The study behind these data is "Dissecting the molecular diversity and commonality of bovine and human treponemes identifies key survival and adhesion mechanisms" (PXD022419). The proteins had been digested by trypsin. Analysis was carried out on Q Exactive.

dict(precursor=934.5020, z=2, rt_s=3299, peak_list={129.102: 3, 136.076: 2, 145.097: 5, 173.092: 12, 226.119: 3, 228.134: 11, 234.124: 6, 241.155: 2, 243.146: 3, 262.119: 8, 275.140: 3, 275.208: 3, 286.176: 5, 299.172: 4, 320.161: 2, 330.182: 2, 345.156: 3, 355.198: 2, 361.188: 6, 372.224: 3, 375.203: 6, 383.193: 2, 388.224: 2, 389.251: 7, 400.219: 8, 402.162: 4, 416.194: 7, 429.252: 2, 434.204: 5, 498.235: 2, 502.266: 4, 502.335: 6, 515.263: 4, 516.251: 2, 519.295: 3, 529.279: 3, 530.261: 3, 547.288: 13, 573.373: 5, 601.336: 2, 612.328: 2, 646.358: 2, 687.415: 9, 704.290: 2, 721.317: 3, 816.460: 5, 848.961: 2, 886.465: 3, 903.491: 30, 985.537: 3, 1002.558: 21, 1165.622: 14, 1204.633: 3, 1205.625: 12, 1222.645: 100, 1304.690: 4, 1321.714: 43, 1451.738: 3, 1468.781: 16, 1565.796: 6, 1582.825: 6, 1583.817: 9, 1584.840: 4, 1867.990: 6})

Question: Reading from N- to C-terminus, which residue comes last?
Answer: Lysine (K)

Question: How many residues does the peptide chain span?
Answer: The peptide has 17 residues.

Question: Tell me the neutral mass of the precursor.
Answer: By the relation M = (m/z − 1.00728) × 2, M is 1866.989 Da.

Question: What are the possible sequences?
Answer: TAINFVGYVSENALNKK
Estimated confidence: confident, 99%
Also possible: none in contention

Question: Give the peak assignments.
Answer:
y1-H2O	129.10
Y immonium	136.08
a2	145.10
b2	173.09
internal IN	228.13
internal NF-CO	234.12
internal NK	243.15
internal NF	262.12
y2	275.21
b3	286.18
internal AIN	299.17
internal VGY	320.16
internal NFV	361.19
y3-NH3	372.22
internal INF	375.20
b4-NH3	383.19
y3	389.25
b4	400.22
internal SENA	402.16
y4	502.34
a5	519.30
b5-H2O	529.28
b5-NH3	530.26
b5	547.29
y5	573.37
b6	646.36
y6	687.42
y7	816.46
y8-NH3	886.47
y8	903.49
y9-NH3	985.54
y9	1002.56
y10	1165.62
y11-H2O	1204.63
y11-NH3	1205.63
y11	1222.65
y12-NH3	1304.69
y12	1321.71
y13	1468.78
y14-NH3	1565.80
y14	1582.83
y14 isotope	1583.82
precursor	1867.99

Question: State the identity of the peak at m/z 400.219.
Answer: Peak at m/z 400.219, assigned b4: the first 4 residues (TAIN), charge 1+.

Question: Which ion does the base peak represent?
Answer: m/z 1222.645: y11, the last 11 residues (GYVSENALNKK), charge 1+.